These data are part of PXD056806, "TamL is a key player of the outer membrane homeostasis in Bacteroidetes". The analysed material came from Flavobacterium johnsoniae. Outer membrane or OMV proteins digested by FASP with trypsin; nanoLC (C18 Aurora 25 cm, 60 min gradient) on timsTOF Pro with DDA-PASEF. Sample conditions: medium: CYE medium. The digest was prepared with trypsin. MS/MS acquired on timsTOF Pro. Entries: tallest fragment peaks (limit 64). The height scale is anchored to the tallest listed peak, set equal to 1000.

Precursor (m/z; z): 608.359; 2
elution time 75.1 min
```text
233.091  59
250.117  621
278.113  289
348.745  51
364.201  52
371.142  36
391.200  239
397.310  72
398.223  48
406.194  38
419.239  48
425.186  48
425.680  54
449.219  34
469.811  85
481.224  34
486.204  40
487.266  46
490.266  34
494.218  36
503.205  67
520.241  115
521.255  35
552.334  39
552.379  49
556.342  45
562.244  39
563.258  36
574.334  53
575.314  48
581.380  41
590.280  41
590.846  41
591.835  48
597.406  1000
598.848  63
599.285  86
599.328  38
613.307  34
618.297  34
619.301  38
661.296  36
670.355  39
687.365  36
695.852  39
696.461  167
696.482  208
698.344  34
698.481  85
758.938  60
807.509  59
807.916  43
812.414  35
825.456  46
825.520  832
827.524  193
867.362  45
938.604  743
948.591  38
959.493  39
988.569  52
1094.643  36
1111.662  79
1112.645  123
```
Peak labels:
mz,ion
597.406,y(5)
696.482,y(6) +V
348.745,y(6)^2
825.520,y(7) +E
938.604,y(8) +I
469.811,y(8)^2
278.113,b(2) +NY
391.200,b(3) +I
520.241,b(4) +E
619.301,b(5) +V
807.509,y(7)-H2O
503.205,b(4)-NH3
698.344,b(6)-H2O
812.414,b(7)-NH3
250.117,a(2)
Putative peptide: NYIEVPLLVR, 0.70